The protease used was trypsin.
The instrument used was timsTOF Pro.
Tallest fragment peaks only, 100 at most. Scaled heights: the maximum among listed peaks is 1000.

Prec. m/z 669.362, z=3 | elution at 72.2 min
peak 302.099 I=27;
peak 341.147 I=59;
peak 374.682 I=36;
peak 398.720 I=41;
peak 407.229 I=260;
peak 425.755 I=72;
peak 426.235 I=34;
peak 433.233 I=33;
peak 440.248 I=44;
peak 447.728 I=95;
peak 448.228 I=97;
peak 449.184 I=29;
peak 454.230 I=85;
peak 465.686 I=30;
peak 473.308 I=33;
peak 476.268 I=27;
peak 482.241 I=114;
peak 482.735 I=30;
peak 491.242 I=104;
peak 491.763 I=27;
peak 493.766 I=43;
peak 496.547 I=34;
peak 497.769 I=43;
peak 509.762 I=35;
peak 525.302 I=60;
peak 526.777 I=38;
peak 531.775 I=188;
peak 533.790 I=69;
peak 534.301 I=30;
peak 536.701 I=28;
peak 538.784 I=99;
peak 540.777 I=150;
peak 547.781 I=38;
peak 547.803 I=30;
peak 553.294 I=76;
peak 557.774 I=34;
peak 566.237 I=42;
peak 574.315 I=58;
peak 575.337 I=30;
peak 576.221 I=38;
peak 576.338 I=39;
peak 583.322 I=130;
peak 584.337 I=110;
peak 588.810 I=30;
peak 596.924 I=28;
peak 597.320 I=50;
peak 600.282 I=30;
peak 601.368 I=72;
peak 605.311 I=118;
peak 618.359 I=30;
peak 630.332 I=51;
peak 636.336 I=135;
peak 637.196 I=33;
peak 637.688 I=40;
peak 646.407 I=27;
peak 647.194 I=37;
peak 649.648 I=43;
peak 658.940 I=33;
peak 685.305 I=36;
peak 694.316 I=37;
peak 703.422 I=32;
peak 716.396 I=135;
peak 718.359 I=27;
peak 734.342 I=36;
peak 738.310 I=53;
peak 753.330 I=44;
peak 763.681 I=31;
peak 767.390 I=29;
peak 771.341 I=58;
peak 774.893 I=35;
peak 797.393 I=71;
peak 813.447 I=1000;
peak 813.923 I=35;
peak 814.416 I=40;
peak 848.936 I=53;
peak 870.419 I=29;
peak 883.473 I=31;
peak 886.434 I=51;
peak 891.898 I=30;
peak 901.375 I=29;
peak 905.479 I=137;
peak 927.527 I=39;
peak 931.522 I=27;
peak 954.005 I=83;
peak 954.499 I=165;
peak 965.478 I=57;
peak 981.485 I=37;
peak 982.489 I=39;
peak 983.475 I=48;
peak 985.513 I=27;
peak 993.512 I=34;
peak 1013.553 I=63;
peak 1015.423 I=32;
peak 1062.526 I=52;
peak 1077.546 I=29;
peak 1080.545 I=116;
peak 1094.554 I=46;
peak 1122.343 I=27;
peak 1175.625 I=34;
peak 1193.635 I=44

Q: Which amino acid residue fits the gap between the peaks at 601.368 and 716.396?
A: The difference is 115.028, which corresponds to aspartate (D), residue mass 115.027.

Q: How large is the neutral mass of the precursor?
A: It comes to 2005.064 Da, via (m/z − 1.00728) × 3.

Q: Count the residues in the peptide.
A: The peptide has 19 residues.

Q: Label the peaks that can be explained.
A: 813.447 [y7], 407.229 [y7(2+)], 531.775 [b11-H2O(2+)], 954.499 [y18(2+) 13C], 540.777 [b11(2+)], 905.479 [y17(2+)], 716.396 [y6], 636.336 [y18(3+)], 1080.545 [b11], 584.337 [y5-NH3], 454.230 [int. LPDQ], 954.005 [y18(2+)], 601.368 [y5], 1013.553 [y9], 341.147 [int. PDQ], 848.936 [y16(2+)], 1062.526 [b11-H2O], 597.320 [b12(2+)], 1193.635 [b12], 993.512 [b10], 1175.625 [b12-H2O], 473.308 [y4], 767.390 [b15(2+)]

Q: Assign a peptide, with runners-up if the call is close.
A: VPLAGHVGFDSLPDQLVNK
P(correct): 99%
Could also be: none